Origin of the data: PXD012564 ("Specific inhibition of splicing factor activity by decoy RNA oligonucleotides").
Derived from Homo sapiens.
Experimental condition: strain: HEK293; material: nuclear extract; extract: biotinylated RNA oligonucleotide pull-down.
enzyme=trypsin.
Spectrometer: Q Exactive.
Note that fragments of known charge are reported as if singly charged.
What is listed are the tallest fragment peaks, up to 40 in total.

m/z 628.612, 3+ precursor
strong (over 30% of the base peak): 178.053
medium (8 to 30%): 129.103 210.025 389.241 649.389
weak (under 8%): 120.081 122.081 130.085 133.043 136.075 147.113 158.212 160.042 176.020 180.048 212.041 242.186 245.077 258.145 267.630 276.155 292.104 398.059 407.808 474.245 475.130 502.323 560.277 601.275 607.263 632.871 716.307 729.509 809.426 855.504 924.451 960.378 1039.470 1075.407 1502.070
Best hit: LKDEDDEDDC[+57.0215]FILEK
Est. probability: 99%
Close rivals: none
PTMs: carbamidomethylation on C10
Matched intensity: 36%
Bond coverage: 11 of 14
From protein: Structural maintenance of chromosomes flexible hinge domain-containing protein 1 (SMCHD1, A6NHR9)
Residues: 449-463
Organism: Homo sapiens
Measured neutral mass: 1882.814 Da
Peak identities: 120.081 immonium F | 129.103 y1-H2O | 130.085 y1-NH3 | 133.043 immonium C(cam) | 147.113 y1 | 242.186 b2 | 258.145 y2-H2O | 276.155 y2 | 389.241 y3 | 475.130 int DEDD | 502.323 y4 | 601.275 b5 | 649.389 y5 | 716.307 b6 | 809.426 y6 | 924.451 y7 | 960.378 b8 | 1039.470 y8 | 1075.407 b9